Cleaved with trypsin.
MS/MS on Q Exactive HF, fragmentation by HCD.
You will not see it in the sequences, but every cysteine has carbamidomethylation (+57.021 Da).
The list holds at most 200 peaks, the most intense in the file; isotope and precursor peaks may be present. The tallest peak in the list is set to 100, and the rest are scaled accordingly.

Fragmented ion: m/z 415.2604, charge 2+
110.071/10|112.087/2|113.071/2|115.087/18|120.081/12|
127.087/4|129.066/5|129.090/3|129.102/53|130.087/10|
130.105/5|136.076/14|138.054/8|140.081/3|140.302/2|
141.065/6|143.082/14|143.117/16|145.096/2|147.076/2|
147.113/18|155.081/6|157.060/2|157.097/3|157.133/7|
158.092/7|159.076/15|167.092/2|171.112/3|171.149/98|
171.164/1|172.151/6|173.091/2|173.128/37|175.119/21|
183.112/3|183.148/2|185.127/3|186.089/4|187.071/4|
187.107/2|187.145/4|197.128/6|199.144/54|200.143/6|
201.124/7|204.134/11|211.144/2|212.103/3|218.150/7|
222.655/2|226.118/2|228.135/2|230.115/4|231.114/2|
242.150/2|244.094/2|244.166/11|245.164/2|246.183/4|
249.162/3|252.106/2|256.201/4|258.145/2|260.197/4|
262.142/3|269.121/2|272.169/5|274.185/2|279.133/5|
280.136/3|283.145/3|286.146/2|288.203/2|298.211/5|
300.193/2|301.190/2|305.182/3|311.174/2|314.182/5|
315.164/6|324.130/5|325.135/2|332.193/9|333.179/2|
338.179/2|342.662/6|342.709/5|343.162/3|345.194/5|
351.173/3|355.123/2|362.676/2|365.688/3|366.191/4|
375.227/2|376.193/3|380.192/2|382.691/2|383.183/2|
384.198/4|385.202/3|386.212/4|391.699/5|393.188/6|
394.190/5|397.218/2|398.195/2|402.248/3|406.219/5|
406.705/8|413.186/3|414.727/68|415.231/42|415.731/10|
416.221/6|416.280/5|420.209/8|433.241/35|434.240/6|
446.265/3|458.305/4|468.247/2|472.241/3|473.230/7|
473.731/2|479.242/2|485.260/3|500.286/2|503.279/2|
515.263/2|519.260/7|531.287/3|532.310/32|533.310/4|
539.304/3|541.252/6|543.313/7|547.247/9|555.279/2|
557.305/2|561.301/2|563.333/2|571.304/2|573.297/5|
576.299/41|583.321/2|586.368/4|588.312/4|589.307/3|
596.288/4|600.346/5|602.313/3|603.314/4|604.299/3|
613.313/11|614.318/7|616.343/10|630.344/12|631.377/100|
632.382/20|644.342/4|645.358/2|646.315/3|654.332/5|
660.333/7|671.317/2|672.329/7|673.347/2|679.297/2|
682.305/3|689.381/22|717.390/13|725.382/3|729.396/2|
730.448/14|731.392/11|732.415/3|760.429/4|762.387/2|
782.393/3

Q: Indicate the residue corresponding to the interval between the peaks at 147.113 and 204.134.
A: The gap comes to 57.021. The residue that fits is glycine (G), residue mass 57.021.

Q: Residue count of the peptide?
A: Peptide length = 8 residues.

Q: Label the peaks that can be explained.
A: y(1) +K (147.11), y(2) +G (204.13), y(3) +Q (332.19), y(4) +T (433.24), y(5) +V (532.31), y(6) +V (631.38), y(7) +V (730.45), b(2) +VV (199.14), b(3) +V (298.21), y(1)-H2O (129.10), y(1)-NH3 (130.09), y(2)-NH3 (187.11), y(3)-H2O (314.18), y(3)-NH3 (315.16), y(4)-H2O (415.23), y(5)-NH3++ (258.15), a(2) (171.15), internal VVT (300.19), y(1)-H2O iso1 (130.11), a(2) iso1 (172.15), y(5) iso1 (533.31), y(6) iso1 (632.38)

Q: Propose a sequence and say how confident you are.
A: VVVVTQGK, 99%
Probably mixed in: AALGVSDAK, 2+, precursor 416.23. Ions: b(2) (143.08), y(2) (218.15), y(3) (333.18), y(4) (420.21), y(6) (576.30), b(7) (614.32), y(7) (689.38)